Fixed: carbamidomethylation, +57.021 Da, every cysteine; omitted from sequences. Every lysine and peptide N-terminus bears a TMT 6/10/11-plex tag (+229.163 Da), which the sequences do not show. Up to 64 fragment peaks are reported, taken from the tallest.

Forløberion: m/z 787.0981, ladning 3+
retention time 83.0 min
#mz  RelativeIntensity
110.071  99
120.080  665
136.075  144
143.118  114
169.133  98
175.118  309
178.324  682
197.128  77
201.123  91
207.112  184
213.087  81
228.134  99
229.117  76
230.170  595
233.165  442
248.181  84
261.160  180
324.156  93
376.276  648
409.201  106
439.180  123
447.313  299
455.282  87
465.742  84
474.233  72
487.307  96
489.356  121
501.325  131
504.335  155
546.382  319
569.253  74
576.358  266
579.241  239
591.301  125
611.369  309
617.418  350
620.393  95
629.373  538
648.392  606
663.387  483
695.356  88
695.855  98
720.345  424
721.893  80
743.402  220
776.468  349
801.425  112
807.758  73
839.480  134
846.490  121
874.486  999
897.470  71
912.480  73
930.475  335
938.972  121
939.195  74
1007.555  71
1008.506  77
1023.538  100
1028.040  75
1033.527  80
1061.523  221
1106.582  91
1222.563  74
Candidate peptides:
1. LSAFPEPPEDGTLLSEAK [90%]
PTMs: only the fixed ones | Precursor error: +0.0 ppm | Explained intensity: 42% | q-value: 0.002 | Protein: Centrosomal protein of 131 kDa (CEP131, Q9UPN4) | Protein positions: 511-528 | Protein's organism: Homo sapiens | Measured neutral mass: 2358.272 Da
Peaks accounted for:
Imm-F	120.080
whole tag	230.170
int. PEP	324.156
y1	376.276
int. PPED	439.180
y2	447.313
b3	501.325
y3	576.358
a4	620.393
b4	648.392
y4	663.387
y12++	743.402
y5	776.468
a6	846.490
b6	874.486
Likely co-fragmented peptide: MTEEPLMCAYCVTEPGAGSDVAGIK (4+, m/z 786.88): y3 546.382, b3 591.301, y4 617.418, b4 720.345, b6 930.475, b7 1061.523

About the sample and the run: The sample comes from Homo sapiens. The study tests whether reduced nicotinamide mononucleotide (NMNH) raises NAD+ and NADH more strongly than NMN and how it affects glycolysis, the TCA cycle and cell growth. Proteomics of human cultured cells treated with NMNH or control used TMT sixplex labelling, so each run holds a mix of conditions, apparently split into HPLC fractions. Recorded for this sample: material: cultured cells. The proteins underwent trypsin digestion. Acquired on Orbitrap Fusion Lumos with HCD.